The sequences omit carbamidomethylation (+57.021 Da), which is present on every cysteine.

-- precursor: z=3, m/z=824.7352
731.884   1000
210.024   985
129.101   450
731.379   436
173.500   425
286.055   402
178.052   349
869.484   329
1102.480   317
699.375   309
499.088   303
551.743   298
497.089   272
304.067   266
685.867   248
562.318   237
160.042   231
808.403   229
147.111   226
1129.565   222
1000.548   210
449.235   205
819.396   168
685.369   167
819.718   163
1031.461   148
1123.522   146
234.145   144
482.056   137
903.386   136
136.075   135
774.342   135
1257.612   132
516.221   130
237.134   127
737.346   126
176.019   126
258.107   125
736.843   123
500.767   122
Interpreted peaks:
mz,ion
147.111,y1
234.145,y2
449.235,y4
562.318,y5
699.375,y6
869.484,y8
500.767,y9^2
1129.565,y10
1257.612,y11
685.867,y12^2
774.342,b6
903.386,b7
1031.461,b8
516.221,b8^2
1102.480,b9
551.743,b9^2
736.843,b12^2
129.101,y1-H2O
737.346,b12^2 M+1
Peptide: KVCEEQEQALQEMGLHLSQSK (near certain, 99%)
Modifications: only the fixed ones
Calculated mass: 2471.1785 Da
Error: +2.1 ppm
Backbone bonds with an ion: 13 of 20
From protein: RUN and FYVE domain-containing protein 1 (Rufy1, Q8BIJ7)
Residues: 605-625

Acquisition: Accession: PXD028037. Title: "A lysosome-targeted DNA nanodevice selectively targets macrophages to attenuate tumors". Source organism: Mus musculus. The proteins had been digested by trypsin. Acquisition details: instrument Orbitrap Fusion Lumos, fragmentation HCD.